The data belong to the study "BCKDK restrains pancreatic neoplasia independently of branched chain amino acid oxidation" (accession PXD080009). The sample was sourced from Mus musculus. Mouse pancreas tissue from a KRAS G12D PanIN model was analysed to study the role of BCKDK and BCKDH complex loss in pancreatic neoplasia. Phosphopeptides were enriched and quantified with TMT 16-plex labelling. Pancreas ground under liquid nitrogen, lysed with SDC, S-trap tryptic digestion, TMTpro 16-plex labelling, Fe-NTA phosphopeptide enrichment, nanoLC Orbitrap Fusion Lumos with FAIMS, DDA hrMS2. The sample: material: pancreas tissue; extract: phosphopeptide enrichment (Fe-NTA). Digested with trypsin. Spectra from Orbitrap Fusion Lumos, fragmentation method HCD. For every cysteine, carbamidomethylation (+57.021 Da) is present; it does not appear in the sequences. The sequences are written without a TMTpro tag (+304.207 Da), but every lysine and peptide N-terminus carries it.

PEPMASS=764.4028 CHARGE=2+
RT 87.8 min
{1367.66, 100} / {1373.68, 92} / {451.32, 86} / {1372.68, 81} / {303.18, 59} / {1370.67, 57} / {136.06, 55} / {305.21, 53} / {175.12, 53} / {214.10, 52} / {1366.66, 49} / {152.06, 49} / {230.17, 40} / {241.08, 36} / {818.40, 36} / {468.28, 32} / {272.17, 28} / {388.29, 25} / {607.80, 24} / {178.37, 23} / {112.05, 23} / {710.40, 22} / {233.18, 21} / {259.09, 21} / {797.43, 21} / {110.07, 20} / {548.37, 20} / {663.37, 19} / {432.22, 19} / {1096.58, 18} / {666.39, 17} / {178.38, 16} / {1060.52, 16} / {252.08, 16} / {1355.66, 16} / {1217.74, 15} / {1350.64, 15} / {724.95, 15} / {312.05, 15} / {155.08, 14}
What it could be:
  YLESLGEEQR - 99%
Mods: only the fixed ones | Molecular formula: C60[13C]7H107N15[15N]2O23 | Monoisotopic mass: 1526.7901 Da | Precursor error: +0.6 ppm | Intensity explained: 24% | Cleavages seen: 6 of 9 | Source protein: Nucleobindin-1 (Nucb1, Q02819) | Location: 189-198
Interpreted peaks:
m/z 175.12: y_1
m/z 303.18: y_2
m/z 305.21: cleaved tag
m/z 432.22: y_3
m/z 468.28: b_1
m/z 710.40: b_3
m/z 797.43: b_4
m/z 818.40: y_7
m/z 1060.52: y_9
m/z 1096.58: b_7